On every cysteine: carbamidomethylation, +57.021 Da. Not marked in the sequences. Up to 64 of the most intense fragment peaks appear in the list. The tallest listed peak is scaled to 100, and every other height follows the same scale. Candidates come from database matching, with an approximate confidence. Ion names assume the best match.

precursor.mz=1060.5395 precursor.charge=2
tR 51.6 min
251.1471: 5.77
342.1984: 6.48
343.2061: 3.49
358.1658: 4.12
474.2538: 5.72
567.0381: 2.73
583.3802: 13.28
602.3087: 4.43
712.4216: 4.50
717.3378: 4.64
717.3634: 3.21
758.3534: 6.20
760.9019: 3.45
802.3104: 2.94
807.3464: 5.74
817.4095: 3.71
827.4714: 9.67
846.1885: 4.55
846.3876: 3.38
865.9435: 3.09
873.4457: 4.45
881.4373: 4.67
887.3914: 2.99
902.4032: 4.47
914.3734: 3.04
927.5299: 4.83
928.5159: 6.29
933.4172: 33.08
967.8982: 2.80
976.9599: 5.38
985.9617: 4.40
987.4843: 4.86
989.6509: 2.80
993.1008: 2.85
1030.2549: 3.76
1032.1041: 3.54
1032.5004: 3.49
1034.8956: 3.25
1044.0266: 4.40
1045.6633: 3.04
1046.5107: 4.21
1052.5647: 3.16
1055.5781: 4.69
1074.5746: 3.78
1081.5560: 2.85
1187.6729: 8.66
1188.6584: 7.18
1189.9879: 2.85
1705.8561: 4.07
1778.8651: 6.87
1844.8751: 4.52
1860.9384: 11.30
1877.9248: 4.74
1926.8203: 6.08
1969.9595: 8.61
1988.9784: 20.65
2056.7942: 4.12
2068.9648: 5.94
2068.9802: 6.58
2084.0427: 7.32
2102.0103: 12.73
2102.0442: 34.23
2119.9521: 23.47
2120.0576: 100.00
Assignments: [(474.2538, "y4"), (602.3087, "y5 +Q"), (717.3378, "y6 +D"), (846.3876, "y7 +E"), (933.4172, "y8 +S"), (1046.5107, "y9 +L"), (1778.8651, "y15"), (342.1984, "b3 +DLI"), (583.3802, "b5 +KI"), (712.4216, "b6 +E"), (927.5299, "b8 +NT"), (1074.5746, "b9 +F"), (1187.6729, "b10 +L"), (873.4457, "b15 2+"), (1860.9384, "b16 +D"), (1988.9784, "b17 +Q"), (358.1658, "y3-NH3"), (881.4373, "y15-NH3 2+"), (2120.0576, "parent")]
Candidates:
- DLIKIENTFLSEDQVDQL: 99%
Modified residues: none; Precursor mass error: -1.9 ppm; Share of listed intensity explained: 49%; Cleavages seen: 13 of 17; Source protein: Aspartate carbamoyltransferase regulatory chain (pyrI, P0A7F5); Protein positions: 57-74; Organism: Escherichia coli; Precursor neutral mass: 2119.064 Da; Termini: one end was not made by the enzyme; Residues whose order the peaks leave open: D1-I3, K4-I5, N7-T8

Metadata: The study's record names Saccharomyces cerevisiae and Escherichia coli str. K-12 substr. W3110. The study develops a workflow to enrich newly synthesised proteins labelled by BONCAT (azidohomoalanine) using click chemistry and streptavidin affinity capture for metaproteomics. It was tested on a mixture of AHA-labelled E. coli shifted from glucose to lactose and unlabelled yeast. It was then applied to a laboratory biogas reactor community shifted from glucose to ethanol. Recorded for this sample: extract: newly synthesised protein eluate (amino acid-blocked streptavidin beads). The digesting enzyme was trypsin. Instrument used: Bruker Daltonics timsTOF series.